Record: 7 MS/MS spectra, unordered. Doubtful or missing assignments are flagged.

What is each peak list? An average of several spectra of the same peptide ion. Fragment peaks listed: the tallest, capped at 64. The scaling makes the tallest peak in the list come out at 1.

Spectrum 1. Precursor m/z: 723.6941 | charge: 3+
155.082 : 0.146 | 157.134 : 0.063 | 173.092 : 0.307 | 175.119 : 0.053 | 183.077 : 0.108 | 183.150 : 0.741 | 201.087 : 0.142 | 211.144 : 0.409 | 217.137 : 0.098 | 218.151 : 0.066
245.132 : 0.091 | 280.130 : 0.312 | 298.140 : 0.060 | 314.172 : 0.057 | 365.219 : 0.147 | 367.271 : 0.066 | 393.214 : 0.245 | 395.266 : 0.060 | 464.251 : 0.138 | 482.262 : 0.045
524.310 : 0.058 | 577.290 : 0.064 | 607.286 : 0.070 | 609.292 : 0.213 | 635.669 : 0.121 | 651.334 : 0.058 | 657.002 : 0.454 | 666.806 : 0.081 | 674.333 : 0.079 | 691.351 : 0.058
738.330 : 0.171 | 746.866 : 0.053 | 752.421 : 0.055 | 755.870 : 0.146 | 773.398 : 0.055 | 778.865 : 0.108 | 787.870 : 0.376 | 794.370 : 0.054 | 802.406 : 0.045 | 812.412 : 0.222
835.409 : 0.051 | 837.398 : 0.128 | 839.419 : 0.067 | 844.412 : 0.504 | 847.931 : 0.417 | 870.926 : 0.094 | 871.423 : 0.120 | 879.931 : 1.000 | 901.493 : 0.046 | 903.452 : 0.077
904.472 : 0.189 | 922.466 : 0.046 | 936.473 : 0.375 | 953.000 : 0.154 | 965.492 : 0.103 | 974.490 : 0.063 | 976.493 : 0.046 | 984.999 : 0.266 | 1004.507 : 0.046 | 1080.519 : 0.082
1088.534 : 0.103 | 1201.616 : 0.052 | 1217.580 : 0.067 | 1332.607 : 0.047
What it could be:
1. EAPLAIELDHDKVMNM[Oxidation]QAK 90%
2. EAPLAIELDHDKVM[Oxidation]NMQAK 5%
Localization is not certain.
Monoisotopic mass: 2168.0606 Da
From protein: Large ribosomal subunit protein bL25 (rplY, P68919)
Residues whose order the peaks leave open: E1-A2, E7-L8, N15-Q17, A18-K19
Ion assignments under the best match: 173.092 = a2, 183.077 = b2-18, 183.150 = internal-PL-28, 201.087 = b2, 211.144 = internal-PL, 218.151 = y2, 280.130 = b3-18, 298.140 = b3, 314.172 = internal-AIE, 393.214 = b4-18, 395.266 = internal-PLAI, 464.251 = b5-18, 482.262 = b5, 524.310 = internal-PLAIE, 577.290 = y10-64^2, 607.286 = y5, 609.292 = y10^2, 657.002 = y17^3, 666.806 = y11^2, 674.333 = y6-64, 738.330 = y6, 755.870 = y13-64^2, 773.398 = y7-64, 778.865 = y13-18^2, 787.870 = y13^2, 812.412 = y14-64^2, 835.409 = y14-18^2, 837.398 = y7, 844.412 = y14^2, 847.931 = y15-64^2, 870.926 = y15-18^2, 871.423 = y15-17^2, 879.931 = y15^2, 901.493 = y8-64, 904.472 = y16-64^2, 936.473 = y16^2, 953.000 = y17-64^2, 965.492 = y8, 984.999 = y17^2, 1080.519 = y9, 1217.580 = y10, 1332.607 = y11

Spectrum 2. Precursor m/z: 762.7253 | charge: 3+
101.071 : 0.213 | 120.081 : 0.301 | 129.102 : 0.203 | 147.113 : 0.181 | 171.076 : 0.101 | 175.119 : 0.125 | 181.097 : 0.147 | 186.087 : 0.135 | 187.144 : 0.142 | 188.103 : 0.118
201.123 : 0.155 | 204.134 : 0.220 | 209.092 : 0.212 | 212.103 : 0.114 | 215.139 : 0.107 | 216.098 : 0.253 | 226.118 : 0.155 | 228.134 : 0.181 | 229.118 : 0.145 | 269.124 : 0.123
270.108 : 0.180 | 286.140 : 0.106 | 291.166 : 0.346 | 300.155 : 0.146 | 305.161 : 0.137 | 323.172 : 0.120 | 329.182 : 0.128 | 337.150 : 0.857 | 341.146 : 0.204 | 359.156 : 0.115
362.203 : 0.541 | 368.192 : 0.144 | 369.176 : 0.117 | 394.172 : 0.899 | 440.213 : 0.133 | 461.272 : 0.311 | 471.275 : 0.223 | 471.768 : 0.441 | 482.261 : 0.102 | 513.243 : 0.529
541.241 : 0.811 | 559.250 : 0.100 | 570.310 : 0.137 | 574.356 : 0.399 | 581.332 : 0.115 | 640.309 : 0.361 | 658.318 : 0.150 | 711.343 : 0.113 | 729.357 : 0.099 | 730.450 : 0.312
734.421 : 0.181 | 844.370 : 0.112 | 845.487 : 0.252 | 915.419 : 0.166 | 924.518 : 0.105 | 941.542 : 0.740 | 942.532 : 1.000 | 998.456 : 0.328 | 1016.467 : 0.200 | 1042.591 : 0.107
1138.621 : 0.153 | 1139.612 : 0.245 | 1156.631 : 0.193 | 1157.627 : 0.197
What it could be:
1. EPQGFVADATINTPN[Deamidated]GVLVASGK 60%
2. EPQGFVADATIN[Deamidated]TPNGVLVASGK 35%
Localization is not certain.
From protein: Ribosome-associated inhibitor A (raiA, P0AD49)
Ion assignments under the best match: 101.071 = imm Q, 120.081 = imm F, 129.102 = y1-18, 147.113 = y1, 186.087 = internal-QG, 187.144 = internal-TI-28, 188.103 = internal-NT-28, 204.134 = y2, 209.092 = b2-18, 215.139 = internal-TI, 216.098 = internal-NT, 226.118 = internal-PQ, 228.134 = internal-IN, 270.108 = internal-PN[Deamidated]G, 286.140 = internal-VAD, 291.166 = y3, 329.182 = internal-TIN, 337.150 = b3-18, 359.156 = internal-ADAT, 362.203 = y4, 369.176 = internal-PN[Deamidated]GV, 394.172 = b4-18, 461.272 = y5, 471.768 = y10^2, 482.261 = internal-PN[Deamidated]GVL, 541.241 = b5-18, 559.250 = b5, 570.310 = y12-18^2, 574.356 = y6, 581.332 = internal-PN[Deamidated]GVLV, 640.309 = b6-18, 658.318 = b6, 711.343 = b7-18, 729.357 = b7, 730.450 = y8, 915.419 = b9, 924.518 = y10-18, 942.532 = y10, 998.456 = b10-18, 1016.467 = b10, 1139.612 = y12-18, 1157.627 = y12

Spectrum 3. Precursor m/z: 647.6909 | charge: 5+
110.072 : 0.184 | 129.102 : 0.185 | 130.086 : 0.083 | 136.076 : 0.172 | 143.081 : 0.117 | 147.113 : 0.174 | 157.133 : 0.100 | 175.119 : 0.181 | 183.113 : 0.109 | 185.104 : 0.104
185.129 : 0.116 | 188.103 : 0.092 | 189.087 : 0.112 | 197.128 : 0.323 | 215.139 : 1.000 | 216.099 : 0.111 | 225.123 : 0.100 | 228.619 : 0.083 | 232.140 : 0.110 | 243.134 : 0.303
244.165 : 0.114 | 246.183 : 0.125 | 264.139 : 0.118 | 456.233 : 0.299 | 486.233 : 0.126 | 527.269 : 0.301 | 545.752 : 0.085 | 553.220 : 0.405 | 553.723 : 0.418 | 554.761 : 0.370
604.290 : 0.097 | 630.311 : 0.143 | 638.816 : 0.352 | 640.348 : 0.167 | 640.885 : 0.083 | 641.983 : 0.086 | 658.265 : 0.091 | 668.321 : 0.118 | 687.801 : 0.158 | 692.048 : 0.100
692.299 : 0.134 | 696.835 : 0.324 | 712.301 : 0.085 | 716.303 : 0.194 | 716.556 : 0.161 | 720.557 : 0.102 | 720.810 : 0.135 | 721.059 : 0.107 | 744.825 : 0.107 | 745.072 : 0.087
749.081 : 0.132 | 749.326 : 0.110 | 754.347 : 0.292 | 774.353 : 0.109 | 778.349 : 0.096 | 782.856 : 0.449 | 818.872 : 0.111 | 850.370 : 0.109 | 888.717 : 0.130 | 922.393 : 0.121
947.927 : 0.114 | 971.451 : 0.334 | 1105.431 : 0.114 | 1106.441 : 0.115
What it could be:
1. EILNTDSMHYHGSNAGN[Deamidated]GGAVHSDEIASHGR 98%
Monoisotopic mass: 3233.4181 Da
Residues whose order the peaks leave open: E1-I2, L3-N4, S7-A15, G19-A20, S23-E25
Ion assignments: 110.072 = imm H, 136.076 = imm Y, 157.133 = internal-IA-28, 175.119 = y1, 185.104 = y3^2, 185.129 = internal-IA, 188.103 = internal-NT-28, 215.139 = a2, 216.099 = internal-NT, 225.123 = b2-18, 228.619 = y4^2, 232.140 = y2, 243.134 = b2, 264.139 = y5^2, 456.233 = y4, 486.233 = y9^2, 527.269 = y5, 545.752 = y10-18^2, 554.761 = y10^2, 604.290 = y11^2, 640.348 = y6, 668.321 = y13^2, 696.835 = y14^2, 754.347 = y15^2, 774.353 = y16-17^2, 782.856 = y16^2, 850.370 = y25^3, 888.717 = y26^3, 922.393 = y27^3, 971.451 = y9

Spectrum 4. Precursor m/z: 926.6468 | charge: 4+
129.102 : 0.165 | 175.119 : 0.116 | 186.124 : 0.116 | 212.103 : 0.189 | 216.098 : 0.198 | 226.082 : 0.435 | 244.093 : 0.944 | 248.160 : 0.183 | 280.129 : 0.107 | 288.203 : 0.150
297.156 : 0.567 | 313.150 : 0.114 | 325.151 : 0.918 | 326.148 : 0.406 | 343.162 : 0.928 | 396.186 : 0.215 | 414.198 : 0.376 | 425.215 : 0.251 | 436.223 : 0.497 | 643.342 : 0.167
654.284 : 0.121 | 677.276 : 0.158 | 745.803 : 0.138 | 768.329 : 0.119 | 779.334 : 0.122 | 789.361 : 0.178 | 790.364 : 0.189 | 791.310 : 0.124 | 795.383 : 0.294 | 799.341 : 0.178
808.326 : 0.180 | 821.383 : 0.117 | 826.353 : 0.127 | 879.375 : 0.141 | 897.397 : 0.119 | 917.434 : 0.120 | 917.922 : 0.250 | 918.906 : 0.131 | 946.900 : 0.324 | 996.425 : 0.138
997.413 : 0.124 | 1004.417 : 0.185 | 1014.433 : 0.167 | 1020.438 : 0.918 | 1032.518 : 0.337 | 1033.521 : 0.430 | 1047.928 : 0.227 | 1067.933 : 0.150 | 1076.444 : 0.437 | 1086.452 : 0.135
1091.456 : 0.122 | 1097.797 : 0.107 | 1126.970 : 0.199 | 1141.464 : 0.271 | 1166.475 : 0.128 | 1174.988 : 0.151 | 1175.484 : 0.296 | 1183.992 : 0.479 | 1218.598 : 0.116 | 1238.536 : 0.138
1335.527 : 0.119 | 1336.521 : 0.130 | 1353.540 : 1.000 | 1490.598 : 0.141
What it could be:
1. ENVAPNNVDNNGVNTGSDGTMLHPDGSSMNNDGMTK 90%
Monoisotopic mass: 3702.5581 Da
Residues whose order the peaks leave open: E1-N2, P5-G12, G19-L22, P24-D25, G26-S27, S28-M29, N30-D32, G33-M34, T35-K36
Ion assignments: 129.102 = y1-18, 212.103 = internal-PN, 216.098 = a2, 226.082 = b2-18, 244.093 = b2, 248.160 = y2, 325.151 = b3-18, 326.148 = internal-PNN, 343.162 = b3, 396.186 = b4-18, 414.198 = b4, 425.215 = internal-PNNV, 436.223 = y4, 654.284 = internal-PNNVDN, 677.276 = y13^2, 745.803 = y14^2, 779.334 = y7, 821.383 = b8-17, 946.900 = y18^2, 997.413 = y9, 1004.417 = y19^2, 1047.928 = y20^2, 1067.933 = y21-17^2, 1076.444 = y21^2, 1126.970 = y22^2, 1141.464 = y11, 1174.988 = y23-18^2, 1175.484 = y23-17^2, 1183.992 = y23^2, 1238.536 = b12, 1335.527 = y13-18, 1336.521 = y13-17, 1353.540 = y13, 1490.598 = y14

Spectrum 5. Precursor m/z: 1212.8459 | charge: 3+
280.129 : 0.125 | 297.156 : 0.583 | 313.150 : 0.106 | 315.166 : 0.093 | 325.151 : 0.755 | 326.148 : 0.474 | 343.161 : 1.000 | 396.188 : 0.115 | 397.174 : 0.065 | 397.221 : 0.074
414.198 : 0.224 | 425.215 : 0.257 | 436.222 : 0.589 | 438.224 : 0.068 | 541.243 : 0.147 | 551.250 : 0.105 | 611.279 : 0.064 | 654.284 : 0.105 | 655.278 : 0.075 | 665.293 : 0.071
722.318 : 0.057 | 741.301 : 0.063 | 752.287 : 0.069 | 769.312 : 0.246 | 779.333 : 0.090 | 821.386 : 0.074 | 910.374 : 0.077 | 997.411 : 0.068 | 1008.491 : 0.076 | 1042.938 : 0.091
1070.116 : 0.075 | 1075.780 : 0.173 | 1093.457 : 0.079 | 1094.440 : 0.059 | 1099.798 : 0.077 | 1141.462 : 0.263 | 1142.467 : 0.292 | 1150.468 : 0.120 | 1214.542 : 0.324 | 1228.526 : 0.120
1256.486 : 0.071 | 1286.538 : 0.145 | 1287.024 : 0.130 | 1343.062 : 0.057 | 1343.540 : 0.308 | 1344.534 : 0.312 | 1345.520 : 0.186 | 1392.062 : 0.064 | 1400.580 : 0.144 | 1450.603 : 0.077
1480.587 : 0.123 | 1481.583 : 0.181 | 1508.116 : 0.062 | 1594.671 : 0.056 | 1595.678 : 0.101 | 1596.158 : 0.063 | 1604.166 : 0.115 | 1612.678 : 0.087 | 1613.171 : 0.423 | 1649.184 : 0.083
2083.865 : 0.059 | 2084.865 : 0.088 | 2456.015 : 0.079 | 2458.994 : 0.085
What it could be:
1. ENVAPNNVDNNGVN[Deamidated]TGSGGTMLHSDGSSMNNDGMTK 70%
2. ENVAPNNVDNN[Deamidated]GVNTGSGGTMLHSDGSSMNNDGMTK 10%
3. ENVAPNN[Deamidated]VDNNGVNTGSGGTMLHSDGSSMNNDGMTK 5%
Localization is not certain.
From protein: Uncharacterized protein YbgS (ybgS, P0AAV6)
Ion assignments under the best match: 315.166 = a3, 325.151 = b3-18, 326.148 = internal-PNN, 343.161 = b3, 396.188 = b4-18, 397.174 = b4-17, 414.198 = b4, 425.215 = internal-PNNV, 436.222 = y4, 551.250 = y5, 654.284 = internal-PNNVDN, 655.278 = internal-PNNVDN isotope, 665.293 = y6, 722.318 = b7-17, 779.333 = y7, 821.386 = b8-17, 910.374 = y8, 997.411 = y9, 1141.462 = y11, 1142.467 = y11 isotope, 1150.468 = y23^2, 1228.526 = y25^2, 1256.486 = y12, 1343.540 = y13, 1344.534 = y13 isotope, 1345.520 = y13 2nd isotope, 1480.587 = y14, 1481.583 = y14 isotope, 2083.865 = y21, 2084.865 = y21 isotope, 2456.015 = y25

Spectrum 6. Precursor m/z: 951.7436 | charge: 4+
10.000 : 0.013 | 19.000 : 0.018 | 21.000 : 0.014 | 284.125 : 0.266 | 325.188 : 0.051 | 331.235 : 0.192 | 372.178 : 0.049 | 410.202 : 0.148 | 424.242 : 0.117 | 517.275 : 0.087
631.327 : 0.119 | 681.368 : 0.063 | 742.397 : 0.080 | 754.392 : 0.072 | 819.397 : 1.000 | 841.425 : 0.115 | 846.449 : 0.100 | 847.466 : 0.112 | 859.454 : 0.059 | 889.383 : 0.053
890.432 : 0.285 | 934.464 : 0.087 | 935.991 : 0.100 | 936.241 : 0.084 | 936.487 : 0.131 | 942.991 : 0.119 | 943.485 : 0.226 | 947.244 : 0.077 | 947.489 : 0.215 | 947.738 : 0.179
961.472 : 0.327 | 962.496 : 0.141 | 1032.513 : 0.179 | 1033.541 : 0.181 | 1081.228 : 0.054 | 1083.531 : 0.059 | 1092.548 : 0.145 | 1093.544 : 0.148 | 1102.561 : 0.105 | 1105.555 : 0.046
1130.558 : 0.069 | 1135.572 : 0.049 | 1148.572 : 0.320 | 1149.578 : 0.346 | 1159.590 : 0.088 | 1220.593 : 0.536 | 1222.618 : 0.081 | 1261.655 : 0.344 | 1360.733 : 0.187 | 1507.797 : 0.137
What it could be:
1. ELEKLENSLGGIKDM[Oxidation]GGLPDALFVIDADHEHIAIK 90%
Monoisotopic mass: 3802.9451 Da
From protein: Small ribosomal subunit protein uS2 (rpsB, P0A7V0)
Residues whose order the peaks leave open: E1-E3, K4-E6, N7-S8, L9-D20, H29-I32, A33-K35
Ion assignments: 284.125 = internal-PDA, 325.188 = internal-GGLP, 331.235 = y3, 372.178 = b3, 424.242 = y7^2, 517.275 = y9^2, 631.327 = y11^2, 742.397 = b6, 754.392 = y13^2, 846.449 = y15^2, 847.466 = y7, 943.485 = b8, 947.244 = parent-18^4, 947.489 = parent-17^4, 947.738 = parent-17^4 isotope, 962.496 = y8, 1033.541 = y9, 1083.531 = b21-18^2, 1092.548 = b21^2, 1130.558 = y10-18, 1148.572 = y10, 1149.578 = y10 isotope, 1222.618 = b23^2, 1261.655 = y11, 1360.733 = y12, 1507.797 = y13

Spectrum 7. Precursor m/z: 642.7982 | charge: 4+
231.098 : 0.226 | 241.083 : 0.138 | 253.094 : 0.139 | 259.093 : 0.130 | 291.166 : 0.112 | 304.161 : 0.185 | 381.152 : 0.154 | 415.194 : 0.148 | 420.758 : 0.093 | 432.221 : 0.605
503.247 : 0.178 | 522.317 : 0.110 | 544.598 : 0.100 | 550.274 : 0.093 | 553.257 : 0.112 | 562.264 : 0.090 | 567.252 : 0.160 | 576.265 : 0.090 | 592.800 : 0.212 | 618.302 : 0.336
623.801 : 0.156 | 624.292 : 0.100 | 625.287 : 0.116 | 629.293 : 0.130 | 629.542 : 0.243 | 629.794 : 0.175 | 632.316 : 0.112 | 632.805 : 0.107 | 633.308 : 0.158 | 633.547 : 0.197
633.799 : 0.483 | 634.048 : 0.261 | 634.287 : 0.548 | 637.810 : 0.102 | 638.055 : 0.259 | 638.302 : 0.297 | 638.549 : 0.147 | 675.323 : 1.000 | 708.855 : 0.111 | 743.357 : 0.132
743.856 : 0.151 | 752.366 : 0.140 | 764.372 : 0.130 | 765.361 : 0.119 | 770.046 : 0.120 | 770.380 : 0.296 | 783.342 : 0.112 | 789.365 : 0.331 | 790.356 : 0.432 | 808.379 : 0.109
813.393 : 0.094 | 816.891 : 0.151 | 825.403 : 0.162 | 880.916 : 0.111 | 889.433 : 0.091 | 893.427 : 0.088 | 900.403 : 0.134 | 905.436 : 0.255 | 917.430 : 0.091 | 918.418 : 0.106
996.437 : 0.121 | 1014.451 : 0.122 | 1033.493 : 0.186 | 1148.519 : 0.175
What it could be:
1. EELEREN[Deamidated]NHLKEQQN[Deamidated]GWQER 40%
2. EELERENN[Deamidated]HLKEQQN[Deamidated]GWQER 30%
3. EELERENNHLKEQ[Deamidated]QN[Deamidated]GWQER 10%
4. EELERENNHLKEQQ[Deamidated]N[Deamidated]GWQER 10%
Localization is not certain.
From protein: Cell division protein ZapB (zapB, P0AF36)
Ion assignments under the best match: 231.098 = a2, 241.083 = b2-18, 259.093 = b2, 304.161 = y2, 415.194 = y3-17, 432.221 = y3, 618.302 = y4, 624.292 = b10-18^2, 633.308 = b10^2, 638.302 = parent-18^4, 638.549 = parent-17^4, 675.323 = y5, 708.855 = y11^2, 790.356 = y6, 816.891 = b13-18^2, 825.403 = y13-18^2, 880.916 = b14-18^2, 900.403 = y7-18, 918.418 = y7

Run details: Sample origin: Escherichia coli. Which fragmentation method? HCD.